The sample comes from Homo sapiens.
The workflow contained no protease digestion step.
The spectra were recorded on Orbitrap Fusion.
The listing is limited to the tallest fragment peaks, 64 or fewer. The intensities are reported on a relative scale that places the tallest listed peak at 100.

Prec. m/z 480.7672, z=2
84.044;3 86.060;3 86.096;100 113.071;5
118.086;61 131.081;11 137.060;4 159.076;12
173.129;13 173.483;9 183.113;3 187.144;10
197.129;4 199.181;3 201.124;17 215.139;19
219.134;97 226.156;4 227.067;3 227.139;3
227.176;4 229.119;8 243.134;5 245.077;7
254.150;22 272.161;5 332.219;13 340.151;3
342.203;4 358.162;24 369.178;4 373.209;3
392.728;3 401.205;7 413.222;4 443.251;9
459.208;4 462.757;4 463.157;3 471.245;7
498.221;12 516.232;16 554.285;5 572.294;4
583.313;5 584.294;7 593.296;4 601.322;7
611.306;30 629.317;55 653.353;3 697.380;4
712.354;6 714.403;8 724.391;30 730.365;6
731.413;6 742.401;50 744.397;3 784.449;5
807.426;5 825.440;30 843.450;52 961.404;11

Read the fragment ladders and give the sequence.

For the precursor at m/z 480.7672 in charge state 2+, the neutral mass is 959.520 Da.

From the C-terminus, the y series, with water plus one proton (19.018) as its origin:
y1 118.086: +99.068 = V
y2 219.134: +101.048 = T
y3 332.219: +113.085 = L/I
Going from the last y ion to the whole peptide (MH+): 628.31 = a gap, left open

Reading the b ions from the N-terminus, with a proton (1.007) as the start:
b2 159.076: +158.069 = a gap that may be A + S, or G + T (this step gives no order)
b3 272.161: +113.085 = L/I
b4 401.205: +129.044 = E
b5 516.232: +115.027 = D
b6 629.317: +113.085 = L/I
b7 742.401: +113.084 = L/I
b8 843.450: +101.049 = T
Going from the last b ion to the whole peptide (MH+ minus water): 99.07 = V

Together the steps give [158.069]LEDLLTV, with each open stretch written as its mass. Read L as L or I.

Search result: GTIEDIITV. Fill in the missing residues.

158.069 = GT (calculated 158.069)
The peptide's calculated mass is 959.518 Da.

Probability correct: 99%
What each peak is: imm. E-H2O 84.044, imm. L/I 86.096, y1 118.086, a2 131.081, b2 159.076, int. TI-CO 187.144, int. TI-H2O 197.129, int. II-CO 199.181, y2-H2O 201.124, int. TI 215.139, y2 219.134, int. ED-H2O 227.067, int. II 227.176, int. DI 229.119, int. IE 243.134, int. ED 245.077, b3-H2O 254.150, b3 272.161, y3 332.219, int. IED-H2O 340.151, int. DII 342.203, int. IED 358.162, a4 373.209, b4 401.205, int. DIIT 443.251, int. TIED 459.208, int. IEDI 471.245, b5-H2O 498.221, b5 516.232, a6 601.322, b6-H2O 611.306, b6 629.317, a7 714.403, b7-H2O 724.391, b7 742.401, y7-H2O 784.449, b8-H2O 825.440, b8 843.450